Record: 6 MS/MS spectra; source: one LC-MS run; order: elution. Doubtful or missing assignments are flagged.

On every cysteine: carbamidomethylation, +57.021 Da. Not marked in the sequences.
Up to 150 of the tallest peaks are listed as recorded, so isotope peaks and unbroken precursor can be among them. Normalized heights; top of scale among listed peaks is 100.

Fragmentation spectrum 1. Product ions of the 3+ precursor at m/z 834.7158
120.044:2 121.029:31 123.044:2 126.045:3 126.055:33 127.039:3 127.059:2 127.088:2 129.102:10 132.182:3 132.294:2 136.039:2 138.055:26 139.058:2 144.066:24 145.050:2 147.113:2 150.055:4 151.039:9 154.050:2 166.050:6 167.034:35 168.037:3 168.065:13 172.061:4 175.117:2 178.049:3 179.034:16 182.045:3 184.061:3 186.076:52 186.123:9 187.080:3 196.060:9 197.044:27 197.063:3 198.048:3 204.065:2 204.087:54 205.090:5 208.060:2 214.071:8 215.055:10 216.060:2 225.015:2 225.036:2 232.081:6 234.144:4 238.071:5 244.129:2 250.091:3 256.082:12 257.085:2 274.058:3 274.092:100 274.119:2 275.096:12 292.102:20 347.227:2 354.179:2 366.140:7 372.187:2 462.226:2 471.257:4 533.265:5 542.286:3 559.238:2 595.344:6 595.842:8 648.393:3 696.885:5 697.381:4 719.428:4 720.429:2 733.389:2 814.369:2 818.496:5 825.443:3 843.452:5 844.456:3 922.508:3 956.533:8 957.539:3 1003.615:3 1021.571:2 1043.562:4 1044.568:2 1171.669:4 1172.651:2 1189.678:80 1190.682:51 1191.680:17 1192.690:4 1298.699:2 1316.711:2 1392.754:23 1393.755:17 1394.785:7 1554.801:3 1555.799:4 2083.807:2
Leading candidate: GEGKVATTVISK with O-linked sugar of composition HexNAc2Hex2NeuAc2 (+1312.455 Da) (unlocalised) (0.90)
Peak assignments:
- ox NeuAc-H2O, 274.092
- Y0, 1189.678
- ox HexNAc, 204.087
- ox HexNAc-H2O, 186.076
- Y0 iso1, 1190.682
- ox HexNAc fragment, 138.055
- ox HexNAc fragment, 144.066
- Y1, 1392.754
- ox NeuAc, 292.102
- Y1 iso1, 1393.755
- Y0 iso2, 1191.680
- ox HexNAc-2H2O, 168.065
- ox NeuAc-H2O iso1, 275.096
- y1-H2O, 129.102
- int. GK, 186.123
- b10, 956.533
- Y0^2 iso1, 595.842
- ox HexHexNAc, 366.140
- Y0^2, 595.344
- ox HexNAc iso1, 205.090
- y8, 818.496
- Y1^2, 696.885
- b9, 843.452
- Y0 iso3, 1192.690
- y7, 719.428
- b5, 471.257
- y2, 234.144
- b11, 1043.562
- Y1^2 iso1, 697.381
- y10, 1003.615
- y6, 648.393
- ox HexNAc-H2O iso1, 187.080
- b9 iso1, 844.456
- b6, 542.286
- b9-H2O, 825.443
- b10 iso1, 957.539
- ox HexNAc fragment iso1, 139.058
- y7 iso1, 720.429
- b4-H2O, 354.179
- y1, 147.113
- b4, 372.187
- y3, 347.227
- b11 iso1, 1044.568

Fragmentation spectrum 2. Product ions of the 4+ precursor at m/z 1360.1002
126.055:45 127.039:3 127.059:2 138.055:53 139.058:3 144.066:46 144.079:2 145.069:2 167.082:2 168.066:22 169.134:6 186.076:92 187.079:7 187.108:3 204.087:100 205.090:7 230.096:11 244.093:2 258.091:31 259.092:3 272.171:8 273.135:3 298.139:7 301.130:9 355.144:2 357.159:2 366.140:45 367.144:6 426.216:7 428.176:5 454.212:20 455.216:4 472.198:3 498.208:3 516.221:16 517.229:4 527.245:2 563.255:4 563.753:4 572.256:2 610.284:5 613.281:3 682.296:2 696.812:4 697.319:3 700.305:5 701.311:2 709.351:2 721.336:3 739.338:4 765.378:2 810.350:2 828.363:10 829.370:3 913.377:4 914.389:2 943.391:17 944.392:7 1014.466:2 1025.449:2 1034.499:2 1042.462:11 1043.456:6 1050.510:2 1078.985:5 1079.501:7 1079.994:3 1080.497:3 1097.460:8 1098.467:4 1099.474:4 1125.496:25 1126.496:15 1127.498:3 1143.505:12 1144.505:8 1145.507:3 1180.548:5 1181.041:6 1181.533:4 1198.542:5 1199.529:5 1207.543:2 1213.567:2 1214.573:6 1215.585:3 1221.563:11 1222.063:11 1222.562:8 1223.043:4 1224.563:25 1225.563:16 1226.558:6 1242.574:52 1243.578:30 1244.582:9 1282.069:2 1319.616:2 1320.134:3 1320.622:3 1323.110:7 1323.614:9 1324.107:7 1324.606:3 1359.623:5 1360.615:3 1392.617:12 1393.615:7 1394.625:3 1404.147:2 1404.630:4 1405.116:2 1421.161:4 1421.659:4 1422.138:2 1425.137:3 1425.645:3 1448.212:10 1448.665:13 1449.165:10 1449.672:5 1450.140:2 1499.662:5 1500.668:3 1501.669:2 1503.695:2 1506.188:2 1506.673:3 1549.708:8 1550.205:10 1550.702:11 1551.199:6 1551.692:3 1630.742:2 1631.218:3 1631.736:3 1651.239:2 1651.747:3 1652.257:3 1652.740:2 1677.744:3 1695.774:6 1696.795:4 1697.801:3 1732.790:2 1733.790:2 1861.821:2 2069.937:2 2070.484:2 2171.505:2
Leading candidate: unidentified

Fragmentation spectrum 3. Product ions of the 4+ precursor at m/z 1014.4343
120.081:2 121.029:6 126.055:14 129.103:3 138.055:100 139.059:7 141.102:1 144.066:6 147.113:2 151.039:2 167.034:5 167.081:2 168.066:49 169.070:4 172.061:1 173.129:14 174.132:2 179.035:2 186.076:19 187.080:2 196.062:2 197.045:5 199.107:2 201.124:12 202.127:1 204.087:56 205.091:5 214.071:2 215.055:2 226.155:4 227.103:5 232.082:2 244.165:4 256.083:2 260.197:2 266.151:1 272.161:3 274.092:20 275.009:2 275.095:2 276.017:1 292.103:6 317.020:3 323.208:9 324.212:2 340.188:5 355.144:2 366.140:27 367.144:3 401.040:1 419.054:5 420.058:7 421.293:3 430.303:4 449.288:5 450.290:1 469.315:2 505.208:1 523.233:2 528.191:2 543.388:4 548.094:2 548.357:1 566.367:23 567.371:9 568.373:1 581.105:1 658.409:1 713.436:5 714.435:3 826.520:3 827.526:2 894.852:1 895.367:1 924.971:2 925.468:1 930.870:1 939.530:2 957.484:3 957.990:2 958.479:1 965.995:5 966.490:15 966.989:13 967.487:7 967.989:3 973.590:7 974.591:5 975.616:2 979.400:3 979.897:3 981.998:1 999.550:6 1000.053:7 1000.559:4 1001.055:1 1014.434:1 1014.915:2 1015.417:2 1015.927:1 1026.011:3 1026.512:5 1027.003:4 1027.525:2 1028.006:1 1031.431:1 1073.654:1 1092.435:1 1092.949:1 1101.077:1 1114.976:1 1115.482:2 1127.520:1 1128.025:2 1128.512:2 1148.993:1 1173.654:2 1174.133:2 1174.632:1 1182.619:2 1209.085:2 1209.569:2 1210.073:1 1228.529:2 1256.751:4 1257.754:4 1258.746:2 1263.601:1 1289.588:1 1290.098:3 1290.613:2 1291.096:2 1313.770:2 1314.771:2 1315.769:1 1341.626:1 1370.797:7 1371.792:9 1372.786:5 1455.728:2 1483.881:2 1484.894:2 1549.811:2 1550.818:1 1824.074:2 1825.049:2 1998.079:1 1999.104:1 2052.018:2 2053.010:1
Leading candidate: unidentified

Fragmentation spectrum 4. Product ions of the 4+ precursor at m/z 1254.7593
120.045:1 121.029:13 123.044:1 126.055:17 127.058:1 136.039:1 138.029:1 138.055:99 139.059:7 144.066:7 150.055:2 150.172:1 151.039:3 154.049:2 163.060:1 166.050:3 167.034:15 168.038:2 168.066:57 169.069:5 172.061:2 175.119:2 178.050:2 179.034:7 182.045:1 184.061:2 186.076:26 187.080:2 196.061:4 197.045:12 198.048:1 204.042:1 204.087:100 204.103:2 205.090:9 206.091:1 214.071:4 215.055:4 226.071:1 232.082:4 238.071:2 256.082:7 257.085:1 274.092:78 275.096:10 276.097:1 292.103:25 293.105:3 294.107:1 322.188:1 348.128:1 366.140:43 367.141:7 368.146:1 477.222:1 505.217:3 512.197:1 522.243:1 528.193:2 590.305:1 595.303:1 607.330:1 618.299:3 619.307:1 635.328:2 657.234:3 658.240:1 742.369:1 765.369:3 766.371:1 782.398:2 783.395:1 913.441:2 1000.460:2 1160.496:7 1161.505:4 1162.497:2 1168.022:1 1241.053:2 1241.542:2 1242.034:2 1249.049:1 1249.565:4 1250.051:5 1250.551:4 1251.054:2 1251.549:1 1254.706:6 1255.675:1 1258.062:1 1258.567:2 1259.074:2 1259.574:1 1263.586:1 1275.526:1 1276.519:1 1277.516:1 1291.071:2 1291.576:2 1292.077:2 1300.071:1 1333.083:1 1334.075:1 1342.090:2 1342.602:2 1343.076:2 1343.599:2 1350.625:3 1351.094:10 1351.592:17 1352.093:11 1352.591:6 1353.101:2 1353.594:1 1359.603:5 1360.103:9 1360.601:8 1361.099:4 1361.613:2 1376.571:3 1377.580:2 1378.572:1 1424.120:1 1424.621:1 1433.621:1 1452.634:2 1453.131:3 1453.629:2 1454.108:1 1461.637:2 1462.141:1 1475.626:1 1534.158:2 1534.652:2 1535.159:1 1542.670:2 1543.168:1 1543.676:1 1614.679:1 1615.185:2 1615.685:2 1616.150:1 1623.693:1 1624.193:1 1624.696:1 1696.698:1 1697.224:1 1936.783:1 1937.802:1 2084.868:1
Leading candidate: QQQHLFGSNVTDCSGNFCLFR, glycosylated (about 2499 Da of glycan, composition uncertain), taking the precursor as the M+2 isotope peak (0.90)
Peak assignments:
- ox HexNAc, 204.087
- ox HexNAc fragment, 138.055
- ox HexNAc-2H2O, 168.066
- ox HexHexNAc, 366.140
- ox HexNAc-H2O, 186.076
- ox HexNAc iso1, 205.090
- Y1^2 iso1, 1360.103
- Y1^2 iso2, 1360.601
- ox HexNAc fragment iso1, 139.059
- ox HexNAc fragment, 144.066
- ox HexHexNAc iso1, 367.141
- y9, 1160.496
- ox HexNAc-2H2O iso1, 169.069
- Y1^2, 1359.603
- Y1^2 iso3, 1361.099
- y9 iso1, 1161.505
- y11, 1376.571
- b5-NH3, 618.299
- b4-NH3, 505.217
- b6-NH3, 765.369
- ox Hex2HexNAc, 528.193
- b6, 782.398
- b5, 635.328
- Y2+Fuc^2 iso1, 1534.652
- y1, 175.119
- ox HexNAc-H2O iso1, 187.080
- y11 iso1, 1377.580
- y8, 1000.460
- Y2+Fuc^2, 1534.158
- y7, 913.441
- Y2+Fuc^2 iso2, 1535.159
- y10, 1275.526
- y4, 595.303
- y5, 742.369
- ox HexHexNAc iso2, 368.146
- y2, 322.188
- y11 iso2, 1378.572
- b4, 522.243
- y12, 1475.626
- a5, 607.330
- b5-NH3 iso1, 619.307
- ox HexNAc iso2, 206.091
- y10 iso1, 1276.519
- b6-NH3 iso1, 766.371
- y10 iso2, 1277.516
- b6 iso1, 783.395

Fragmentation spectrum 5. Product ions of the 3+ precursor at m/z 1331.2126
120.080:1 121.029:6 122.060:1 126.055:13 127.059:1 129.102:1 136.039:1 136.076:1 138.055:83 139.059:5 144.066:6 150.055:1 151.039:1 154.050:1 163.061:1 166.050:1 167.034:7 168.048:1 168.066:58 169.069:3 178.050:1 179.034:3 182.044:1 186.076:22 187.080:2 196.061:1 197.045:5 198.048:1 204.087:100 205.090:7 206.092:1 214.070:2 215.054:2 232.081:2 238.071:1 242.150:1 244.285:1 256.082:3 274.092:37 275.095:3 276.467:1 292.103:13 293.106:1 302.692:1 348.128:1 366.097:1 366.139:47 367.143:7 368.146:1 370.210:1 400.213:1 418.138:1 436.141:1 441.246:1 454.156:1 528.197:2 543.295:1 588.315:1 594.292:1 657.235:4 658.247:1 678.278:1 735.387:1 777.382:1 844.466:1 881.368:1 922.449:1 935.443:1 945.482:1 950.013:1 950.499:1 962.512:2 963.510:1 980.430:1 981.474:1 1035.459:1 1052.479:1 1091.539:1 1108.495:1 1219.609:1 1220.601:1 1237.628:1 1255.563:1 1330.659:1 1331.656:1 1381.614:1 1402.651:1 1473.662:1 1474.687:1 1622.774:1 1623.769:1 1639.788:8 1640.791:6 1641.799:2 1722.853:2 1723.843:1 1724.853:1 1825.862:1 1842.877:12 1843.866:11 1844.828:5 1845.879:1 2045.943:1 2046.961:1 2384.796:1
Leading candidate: AGLQAFFQVQECNK carrying about 2352 Da of N-glycan of unsettled composition (0.90)
Peak assignments:
- ox HexNAc, 204.087
- ox HexNAc fragment, 138.055
- ox HexNAc-2H2O, 168.066
- ox HexHexNAc, 366.139
- ox NeuAc-H2O, 274.092
- ox HexNAc-H2O, 186.076
- ox NeuAc, 292.103
- Y1, 1842.877
- Y1 iso1, 1843.866
- Y0, 1639.788
- ox HexNAc iso1, 205.090
- ox HexHexNAc iso1, 367.143
- Y0 iso1, 1640.791
- ox HexNAc fragment, 144.066
- ox HexNAc fragment iso1, 139.059
- ox HexHexNAcNeuAc, 657.235
- ox HexNAc-2H2O iso1, 169.069
- ox NeuAc-H2O iso1, 275.095
- b9, 962.512
- Y0 iso2, 1641.799
- ox Hex2HexNAc, 528.197
- ox HexNAc-H2O iso1, 187.080
- b7, 735.387
- ox NeuAc iso1, 293.106
- b5, 441.246
- b11, 1219.609
- b9-NH3, 945.482
- b4, 370.210
- b6, 588.315
- ox HexHexNAc iso2, 368.146
- y8, 1052.479
- int. LQ, 242.150
- b9 iso1, 963.510
- ox HexNAc iso2, 206.092
- int. QEC, 418.138
- y1-H2O, 129.102

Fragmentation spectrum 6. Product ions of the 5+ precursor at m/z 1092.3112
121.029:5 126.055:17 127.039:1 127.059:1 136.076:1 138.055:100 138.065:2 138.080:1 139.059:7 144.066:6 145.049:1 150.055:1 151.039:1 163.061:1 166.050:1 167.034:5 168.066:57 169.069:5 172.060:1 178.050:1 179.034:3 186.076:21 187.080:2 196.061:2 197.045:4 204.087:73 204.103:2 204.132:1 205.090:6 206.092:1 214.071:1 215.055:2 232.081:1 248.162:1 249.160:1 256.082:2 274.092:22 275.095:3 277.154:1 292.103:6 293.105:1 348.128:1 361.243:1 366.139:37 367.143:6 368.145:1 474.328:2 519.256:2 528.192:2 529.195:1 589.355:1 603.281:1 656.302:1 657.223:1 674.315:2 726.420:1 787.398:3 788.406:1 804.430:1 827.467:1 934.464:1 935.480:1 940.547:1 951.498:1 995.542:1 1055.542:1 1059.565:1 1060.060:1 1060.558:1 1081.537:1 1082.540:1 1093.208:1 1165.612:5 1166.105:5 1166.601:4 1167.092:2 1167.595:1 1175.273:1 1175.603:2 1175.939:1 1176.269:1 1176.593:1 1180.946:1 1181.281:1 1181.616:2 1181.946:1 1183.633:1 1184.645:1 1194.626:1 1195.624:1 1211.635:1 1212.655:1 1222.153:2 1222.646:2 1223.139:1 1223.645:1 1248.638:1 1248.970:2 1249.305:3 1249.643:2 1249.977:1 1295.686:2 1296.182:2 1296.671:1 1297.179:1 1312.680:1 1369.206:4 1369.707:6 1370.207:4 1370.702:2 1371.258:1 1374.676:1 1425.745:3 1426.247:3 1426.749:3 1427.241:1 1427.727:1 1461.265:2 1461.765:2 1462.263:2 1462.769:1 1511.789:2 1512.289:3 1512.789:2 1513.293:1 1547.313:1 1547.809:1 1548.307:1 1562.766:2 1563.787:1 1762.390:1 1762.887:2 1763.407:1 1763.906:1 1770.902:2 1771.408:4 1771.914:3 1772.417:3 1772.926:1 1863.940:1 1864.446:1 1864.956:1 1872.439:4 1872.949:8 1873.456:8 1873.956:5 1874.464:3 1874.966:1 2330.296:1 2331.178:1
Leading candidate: YLGNATAIFFLPDEGKLQHLENELTHDIITK plus an N-glycan near 1915 Da; its composition is open, taking the precursor as the M+2 isotope peak (0.90)
Peak assignments:
- ox HexNAc fragment, 138.055
- ox HexNAc, 204.087
- ox HexNAc-2H2O, 168.066
- ox HexHexNAc, 366.139
- ox HexNAc-H2O, 186.076
- Y1^2 iso1, 1872.949
- Y1^2 iso2, 1873.456
- ox HexNAc fragment iso1, 139.059
- ox HexNAc iso1, 205.090
- ox HexNAc fragment, 144.066
- y23^2 iso1, 1369.707
- ox HexHexNAc iso1, 367.143
- y20^2 iso1, 1166.105
- Y1^2 iso3, 1873.956
- ox HexNAc-2H2O iso1, 169.069
- y20^2, 1165.612
- y20^2 iso2, 1166.601
- Y1^2, 1872.439
- Y0^2 iso1, 1771.408
- y23^2, 1369.206
- y23^2 iso2, 1370.207
- Y0^2 iso2, 1771.914
- y12 iso1, 1426.749
- y12, 1425.745
- y26^2 iso1, 1512.289
- b8-NH3, 787.398
- Y0^2 iso3, 1772.417
- Y1^3 iso2, 1249.305
- y25^2 iso1, 1461.765
- y21^2 iso1, 1222.646
- y22^2 iso1, 1296.182
- ox Hex2HexNAc, 528.192
- y26^2 iso2, 1512.789
- y23^2 iso3, 1370.702
- Y1^3 iso1, 1248.970
- y22^2, 1295.686
- Y0^2, 1770.902
- ox HexNAc-H2O iso1, 187.080
- b5, 519.256
- y21^2, 1222.153
- y4, 474.328
- y25^2 iso2, 1462.263
- y26^2, 1511.789
- b7-NH3, 674.315
- Y1^3 iso3, 1249.643
- y25^2, 1461.265
- y21^2 iso2, 1223.139
- imm(Y), 136.076
- a2, 249.160
- ox HexHexNAc iso2, 368.145
- b11-NH3, 1194.626
- y26^2 iso3, 1513.293
- b11, 1211.635
- b8-NH3 iso1, 788.406
- b9-NH3, 934.464
- Y1^3, 1248.638
- y21^2 iso3, 1223.645
- y25^2 iso3, 1462.769
- ox HexNAc iso2, 206.092
- b11-NH3 iso1, 1195.624
- ox Hex2HexNAc iso1, 529.195

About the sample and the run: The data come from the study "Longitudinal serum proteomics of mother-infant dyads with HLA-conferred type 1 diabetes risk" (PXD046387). Material from Homo sapiens was analysed. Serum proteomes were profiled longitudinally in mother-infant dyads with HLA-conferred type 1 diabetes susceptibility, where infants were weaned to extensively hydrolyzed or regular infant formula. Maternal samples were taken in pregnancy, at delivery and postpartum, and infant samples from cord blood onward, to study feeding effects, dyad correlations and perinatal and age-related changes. Sample details: material: serum; clinical group: HLA-conferred type 1 diabetes risk; time: time of delivery. Proteolytic enzyme: trypsin. These are HCD spectra acquired on Q Exactive HF.